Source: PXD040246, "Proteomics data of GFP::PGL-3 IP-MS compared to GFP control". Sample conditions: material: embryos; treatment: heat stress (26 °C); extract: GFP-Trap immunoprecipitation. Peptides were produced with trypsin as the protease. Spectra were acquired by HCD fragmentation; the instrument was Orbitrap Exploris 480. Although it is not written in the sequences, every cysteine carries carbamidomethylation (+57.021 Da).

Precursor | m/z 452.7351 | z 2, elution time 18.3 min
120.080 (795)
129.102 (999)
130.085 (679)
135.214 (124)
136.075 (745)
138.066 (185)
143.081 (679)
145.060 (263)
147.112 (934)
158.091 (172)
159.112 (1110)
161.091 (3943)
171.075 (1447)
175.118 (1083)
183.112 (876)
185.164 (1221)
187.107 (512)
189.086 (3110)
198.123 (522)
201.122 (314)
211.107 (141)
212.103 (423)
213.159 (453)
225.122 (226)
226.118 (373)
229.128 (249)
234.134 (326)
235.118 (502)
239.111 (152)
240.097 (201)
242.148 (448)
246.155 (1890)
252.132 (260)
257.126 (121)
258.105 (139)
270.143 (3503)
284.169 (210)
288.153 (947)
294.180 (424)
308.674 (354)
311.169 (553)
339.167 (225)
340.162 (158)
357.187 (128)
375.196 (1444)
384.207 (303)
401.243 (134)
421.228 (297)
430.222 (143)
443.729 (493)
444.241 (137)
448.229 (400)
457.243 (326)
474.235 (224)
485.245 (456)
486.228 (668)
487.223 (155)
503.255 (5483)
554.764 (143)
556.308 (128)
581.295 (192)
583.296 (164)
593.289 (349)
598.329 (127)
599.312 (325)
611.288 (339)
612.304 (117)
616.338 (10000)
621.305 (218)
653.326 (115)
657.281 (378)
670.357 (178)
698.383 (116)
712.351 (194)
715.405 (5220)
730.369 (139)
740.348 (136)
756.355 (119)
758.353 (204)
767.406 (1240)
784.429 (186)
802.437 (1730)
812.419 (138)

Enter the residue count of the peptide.
Length: 7 residues.

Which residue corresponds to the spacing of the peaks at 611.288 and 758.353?
Observed difference: 147.065. Matching residue: phenylalanine (F). Residue mass: 147.068.

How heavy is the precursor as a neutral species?
Subtract 1.00728 from the m/z and multiply the result by 2: 903.456 Da.

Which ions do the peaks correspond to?
147.112 [y1 +K], 294.180 [y2 +F], 457.243 [y3 +Y], 556.308 [y4 +V], 670.357 [y5 +N], 767.406 [y6 +P], 384.207 [y6^2], 235.118 [b2 +HP], 448.229 [b4 +NV], 611.288 [b5 +Y], 758.353 [b6 +F], 129.102 [y1-H2O], 130.085 [y1-NH3], 270.143 [y4-NH3^2], 653.326 [y5-NH3], 430.222 [b4-H2O], 593.289 [b5-H2O], 740.348 [b6-H2O], 583.296 [a5], 730.369 [a6], 443.729 [prec-H2O^2], 120.080 [imm(F)], 136.075 [imm(Y)]

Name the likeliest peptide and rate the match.
1. HPNVYFK, 0.90

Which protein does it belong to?
P-granule-associated protein deps-1 (deps-1, Q9N303), residues 429 to 435.

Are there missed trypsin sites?
No missed sites.

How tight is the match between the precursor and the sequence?
Calculated m/z: 452.7374; error: -5.1 ppm.